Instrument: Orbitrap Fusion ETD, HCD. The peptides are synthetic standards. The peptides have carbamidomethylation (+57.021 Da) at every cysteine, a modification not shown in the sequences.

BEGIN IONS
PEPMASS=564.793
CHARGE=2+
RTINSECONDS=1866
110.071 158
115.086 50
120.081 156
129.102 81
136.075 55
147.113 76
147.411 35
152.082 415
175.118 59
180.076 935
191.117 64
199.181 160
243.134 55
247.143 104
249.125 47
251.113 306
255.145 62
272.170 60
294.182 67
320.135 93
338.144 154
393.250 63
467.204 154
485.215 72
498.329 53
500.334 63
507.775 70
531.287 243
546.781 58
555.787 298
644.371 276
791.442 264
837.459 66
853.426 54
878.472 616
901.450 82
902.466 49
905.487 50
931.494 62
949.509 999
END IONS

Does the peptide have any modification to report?
Yes. Modification(s): acetylation on the N-terminus.

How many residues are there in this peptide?
It contains 10 residues.

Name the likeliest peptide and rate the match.
(+42.01)-HASFLSATPR
Reliability: very likely
Could also be: nothing close

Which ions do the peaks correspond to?
immonium H	110.071
immonium F	120.081
a1	152.082
y1	175.118
b1	180.076
b2	251.113
y2-NH3	255.145
y2	272.170
b3-H2O	320.135
b3	338.144
b4-H2O	467.204
b4	485.215
y5	531.287
prec-H2O++	555.787
y6	644.371
y7	791.442
y8	878.472
y9-H2O	931.494
y9	949.509

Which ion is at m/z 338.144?
Peak at m/z 338.144, assigned b3: the first 3 residues (HAS), charge 1+.